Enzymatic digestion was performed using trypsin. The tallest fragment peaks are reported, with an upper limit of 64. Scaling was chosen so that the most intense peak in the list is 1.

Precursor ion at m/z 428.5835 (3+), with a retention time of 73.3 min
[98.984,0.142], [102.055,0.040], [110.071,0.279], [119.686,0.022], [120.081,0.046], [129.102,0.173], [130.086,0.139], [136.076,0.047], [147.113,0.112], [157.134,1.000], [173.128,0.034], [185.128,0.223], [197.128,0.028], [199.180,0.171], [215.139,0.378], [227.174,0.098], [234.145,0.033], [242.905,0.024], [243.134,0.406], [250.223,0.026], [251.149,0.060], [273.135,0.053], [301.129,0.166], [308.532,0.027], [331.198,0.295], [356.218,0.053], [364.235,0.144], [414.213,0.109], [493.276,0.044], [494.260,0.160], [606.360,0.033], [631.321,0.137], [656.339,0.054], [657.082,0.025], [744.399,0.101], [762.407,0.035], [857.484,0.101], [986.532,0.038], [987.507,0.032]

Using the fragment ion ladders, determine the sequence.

The precursor sits at m/z 428.5835 with charge 3+, so the neutral mass is 1282.729 Da.

y series, read from the C-terminus, beginning at water plus a proton (19.018):
y1 147.113: +128.095 = K
y2 234.145: +87.032 = S
y3 331.198: +97.053 = P
y4 494.260: +163.062 = Y
y5 631.321: +137.061 = H
y6 744.399: +113.078 = L/I
y7 857.484: +113.085 = L/I
y8 986.532: +129.048 = E
The whole peptide (MH+) lies 297.20 above the last y ion, matching residues left unassigned

Reading, N- to C-terminus: <297.20>ELLHYPSK (unresolved stretches are given as masses). Mass does not tell L from I, so L stands for either.

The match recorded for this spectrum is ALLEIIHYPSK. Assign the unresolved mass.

ALL accounts for the 297.20 gap (calc. 297.205).
Calculated mass 1282.729 Da; observed 1282.729 Da.

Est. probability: 0.99
Fragment ions: 102.055 (Imm-E), 110.071 (Imm-H), 129.102 (y(1)-H2O), 130.086 (y(1)-NH3), 136.076 (Imm-Y), 147.113 (y(1)), 157.134 (a(2)), 185.128 (b(2)), 199.180 (LL-CO internal), 215.139 (LE-CO internal), 227.174 (LL internal), 234.145 (y(2)), 243.134 (LE internal), 251.149 (IH internal), 273.135 (HY-CO internal), 301.129 (HY internal), 331.198 (y(3)), 356.218 (LLE internal), 364.235 (IIH internal), 414.213 (IHY internal), 493.276 (EIIH internal), 494.260 (y(4)), 631.321 (y(5)), 744.399 (y(6)), 857.484 (y(7)), 986.532 (y(8))